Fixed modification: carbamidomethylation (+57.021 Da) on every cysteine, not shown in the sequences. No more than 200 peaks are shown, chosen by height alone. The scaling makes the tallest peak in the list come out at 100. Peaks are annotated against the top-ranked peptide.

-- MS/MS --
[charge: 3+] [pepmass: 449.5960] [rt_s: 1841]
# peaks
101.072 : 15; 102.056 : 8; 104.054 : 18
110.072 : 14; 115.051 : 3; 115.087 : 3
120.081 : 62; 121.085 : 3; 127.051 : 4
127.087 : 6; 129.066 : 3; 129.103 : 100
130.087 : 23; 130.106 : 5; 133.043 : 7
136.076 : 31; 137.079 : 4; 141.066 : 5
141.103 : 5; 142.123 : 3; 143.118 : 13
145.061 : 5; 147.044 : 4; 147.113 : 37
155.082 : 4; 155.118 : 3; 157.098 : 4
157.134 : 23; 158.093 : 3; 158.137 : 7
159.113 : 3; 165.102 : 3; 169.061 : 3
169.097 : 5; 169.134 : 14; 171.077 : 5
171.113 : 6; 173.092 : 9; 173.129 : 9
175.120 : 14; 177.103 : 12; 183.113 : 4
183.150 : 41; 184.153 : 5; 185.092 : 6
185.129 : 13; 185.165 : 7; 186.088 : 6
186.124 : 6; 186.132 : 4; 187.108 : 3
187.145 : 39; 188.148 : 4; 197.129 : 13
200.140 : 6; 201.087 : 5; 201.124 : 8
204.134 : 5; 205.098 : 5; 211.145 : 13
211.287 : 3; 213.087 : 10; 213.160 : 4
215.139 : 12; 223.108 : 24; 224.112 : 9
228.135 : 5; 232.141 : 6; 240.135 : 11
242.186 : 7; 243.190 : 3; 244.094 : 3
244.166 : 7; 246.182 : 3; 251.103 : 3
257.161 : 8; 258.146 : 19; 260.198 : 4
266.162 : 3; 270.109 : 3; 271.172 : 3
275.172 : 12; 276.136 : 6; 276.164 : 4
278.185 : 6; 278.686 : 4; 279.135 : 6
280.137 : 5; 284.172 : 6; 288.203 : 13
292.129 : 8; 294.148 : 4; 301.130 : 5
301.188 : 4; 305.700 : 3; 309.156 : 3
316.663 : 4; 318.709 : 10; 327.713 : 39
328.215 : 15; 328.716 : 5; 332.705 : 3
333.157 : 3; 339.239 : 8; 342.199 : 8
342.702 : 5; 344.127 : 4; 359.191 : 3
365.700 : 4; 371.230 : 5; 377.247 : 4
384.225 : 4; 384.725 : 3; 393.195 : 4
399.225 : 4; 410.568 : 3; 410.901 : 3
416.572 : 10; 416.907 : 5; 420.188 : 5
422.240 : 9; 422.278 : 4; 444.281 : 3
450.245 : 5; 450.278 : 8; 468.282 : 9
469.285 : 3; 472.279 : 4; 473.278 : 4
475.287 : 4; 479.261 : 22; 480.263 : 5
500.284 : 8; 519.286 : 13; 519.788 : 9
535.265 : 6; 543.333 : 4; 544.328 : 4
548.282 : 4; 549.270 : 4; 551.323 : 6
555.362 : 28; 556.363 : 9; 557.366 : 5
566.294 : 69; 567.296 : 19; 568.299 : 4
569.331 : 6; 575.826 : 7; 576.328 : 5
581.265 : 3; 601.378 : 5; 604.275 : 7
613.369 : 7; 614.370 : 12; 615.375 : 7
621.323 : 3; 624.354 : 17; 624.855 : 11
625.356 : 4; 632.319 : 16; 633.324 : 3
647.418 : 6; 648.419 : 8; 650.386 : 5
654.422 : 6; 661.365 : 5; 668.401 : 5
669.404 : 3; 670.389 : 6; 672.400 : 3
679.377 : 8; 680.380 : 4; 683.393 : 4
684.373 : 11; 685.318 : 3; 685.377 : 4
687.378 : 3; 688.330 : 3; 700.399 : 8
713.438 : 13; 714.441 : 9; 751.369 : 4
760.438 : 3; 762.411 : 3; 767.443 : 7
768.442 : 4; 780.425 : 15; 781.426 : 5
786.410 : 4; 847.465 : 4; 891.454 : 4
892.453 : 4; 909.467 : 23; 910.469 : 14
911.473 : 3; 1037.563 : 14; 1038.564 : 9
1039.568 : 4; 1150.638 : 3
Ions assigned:
imm(Q)	101.072
imm(E)	102.056
imm(F)	120.081
imm(F)+i	121.085
y1-18	129.103
y1-17	130.087
y1-18+i	130.106
y1	147.113
a2	169.134
b2	197.129
b4-17^2	211.145
y4^2	240.135
y2-18	257.161
y2-17	258.146
y2	275.172
internal SGF	292.129
internal GFQ	333.157
internal PLK	339.239
internal KET	359.191
internal LKE	371.230
y11^3	416.572
y11^3+i	416.907
internal SGFQ	420.188
y3	422.240
internal PLKE	468.282
internal PLKE+i	469.285
internal LKET	472.279
y4	479.261
y4+i	480.263
y9^2	519.286
y9^2+i	519.788
y5-18	548.282
y5-17	549.270
y5	566.294
y5+i	567.296
y5+2i	568.299
internal PLKET	569.331
y10^2	575.826
y10^2+i	576.328
y11^2	624.354
y11^2+i	624.855
y11^2+2i	625.356
b6-18	650.386
y6-18	661.365
b6	668.401
b6+i	669.404
y6	679.377
y6+i	680.380
y7-18	762.411
y7	780.425
y7+i	781.426
y8-18	891.454
y8-18+i	892.453
y8	909.467
y8+i	910.469
y8+2i	911.473
y9	1037.563
y9+i	1038.564
y9+2i	1039.568
y10	1150.638
Rank 1: VPLKETISGFQK (prob. 0.99)
Formula: C62H103N15O18
Monoisotopic mass: 1345.7606 Da
Precursor error: +4.2 ppm
Intensity explained: 43%
Backbone bonds with an ion: 11 of 11
From protein: ATP synthase subunit beta (LOC116305101, A0A6P8IV21)
Observed mass: 1345.766 Da
Cleavage: one end was not made by the enzyme
Order not fixed by the main ion series: none

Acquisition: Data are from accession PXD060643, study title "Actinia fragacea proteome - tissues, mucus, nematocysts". This one is from Actinia fragacea. The sample: extract: SDT buffer protein extract, trypsin digest. The enzyme used for digestion was trypsin. The spectra come from Q Exactive HF, and fragmentation was by HCD.